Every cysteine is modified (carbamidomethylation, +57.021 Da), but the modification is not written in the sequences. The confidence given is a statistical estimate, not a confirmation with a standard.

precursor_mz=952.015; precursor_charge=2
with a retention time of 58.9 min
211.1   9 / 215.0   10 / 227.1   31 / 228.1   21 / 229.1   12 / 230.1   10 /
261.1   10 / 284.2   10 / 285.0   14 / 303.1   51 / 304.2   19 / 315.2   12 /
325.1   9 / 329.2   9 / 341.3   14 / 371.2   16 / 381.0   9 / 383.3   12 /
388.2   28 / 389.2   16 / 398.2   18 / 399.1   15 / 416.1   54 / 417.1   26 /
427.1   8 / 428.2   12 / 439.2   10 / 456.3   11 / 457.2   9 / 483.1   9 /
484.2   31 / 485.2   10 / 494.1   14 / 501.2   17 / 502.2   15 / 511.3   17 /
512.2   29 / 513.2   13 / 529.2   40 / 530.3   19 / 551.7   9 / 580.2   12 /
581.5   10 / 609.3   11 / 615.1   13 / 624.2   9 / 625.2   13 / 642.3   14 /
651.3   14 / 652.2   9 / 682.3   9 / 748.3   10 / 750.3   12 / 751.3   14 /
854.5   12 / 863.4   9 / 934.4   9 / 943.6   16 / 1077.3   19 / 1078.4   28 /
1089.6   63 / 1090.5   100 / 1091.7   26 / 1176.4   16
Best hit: TSNLLIGDPLEVAYLER
Assignment confidence: 99%
Calculated mass: 1902.0098 Da | Matched intensity: 36% | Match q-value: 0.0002 | Species: Bacillus subtilis | Order taken from the database: T1-N3, G7-D8, P9-E11, Y14-R17
Peak assignments:
ion	m/z
b3-H2O	285.0
b3	303.1
a4	388.2
b4-H2O	398.2
b4	416.1
b5-H2O	511.3
b5-NH3	512.2
b5-NH3+i	513.2
b5	529.2
b5+i	530.3
y4	580.2
b6-NH3	625.2
b6	642.3
y5	651.3
b7-NH3	682.3
y6	750.3
y9	1089.6

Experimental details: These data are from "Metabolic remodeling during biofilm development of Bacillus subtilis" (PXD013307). Organism(s): Bacillus subtilis subsp. subtilis NCIB 3610 = ATCC 6051 = DSM 10. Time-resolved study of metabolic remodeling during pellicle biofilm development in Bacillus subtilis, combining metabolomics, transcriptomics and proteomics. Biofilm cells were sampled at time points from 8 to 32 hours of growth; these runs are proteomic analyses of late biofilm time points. The sample: strain: NCIB 3610; material: pellicle biofilm cells; time: 28 h. The proteins were cleaved with trypsin. The data were collected using HCD fragmentation. Expect fragment mass errors of up to 0.5 m/z.